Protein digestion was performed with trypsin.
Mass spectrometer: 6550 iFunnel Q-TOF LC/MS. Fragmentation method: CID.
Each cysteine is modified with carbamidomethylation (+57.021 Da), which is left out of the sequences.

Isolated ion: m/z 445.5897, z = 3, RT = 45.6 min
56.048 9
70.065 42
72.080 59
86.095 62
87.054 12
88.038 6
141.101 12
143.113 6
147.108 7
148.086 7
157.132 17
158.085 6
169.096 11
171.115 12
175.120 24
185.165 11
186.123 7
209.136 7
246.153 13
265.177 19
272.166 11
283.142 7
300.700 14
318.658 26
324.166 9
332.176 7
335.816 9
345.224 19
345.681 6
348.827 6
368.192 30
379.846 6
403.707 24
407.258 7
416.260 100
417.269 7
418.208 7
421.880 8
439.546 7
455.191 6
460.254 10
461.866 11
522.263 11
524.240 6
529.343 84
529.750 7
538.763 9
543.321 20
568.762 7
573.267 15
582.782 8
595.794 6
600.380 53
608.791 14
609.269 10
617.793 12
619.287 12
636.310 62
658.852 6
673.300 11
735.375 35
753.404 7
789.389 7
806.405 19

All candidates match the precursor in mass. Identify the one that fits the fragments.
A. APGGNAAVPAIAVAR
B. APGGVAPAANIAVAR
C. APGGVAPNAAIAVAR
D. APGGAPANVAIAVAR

Option: D; peptide: APGGAPANVAIAVAR. Matched b and y ion counts: 12 for A, 9 for B, 12 for C and 15 for D.

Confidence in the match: 98%
Interpreted peaks: {"imm. P": 70.065, "imm. V": 72.080, "imm. L/I": 86.095, "imm. N": 87.054, "a2": 141.101, "b2": 169.096, "y1": 175.120, "y2": 246.153, "y5²⁺": 265.177, "b4": 283.142, "y6²⁺": 300.700, "y3": 345.224, "y8²⁺": 407.258, "y4": 416.260, "b7": 522.263, "y5": 529.343, "y6": 600.380, "b8-NH3": 619.287, "b8": 636.310, "b9": 735.375, "b10-NH3": 789.389, "b10": 806.405}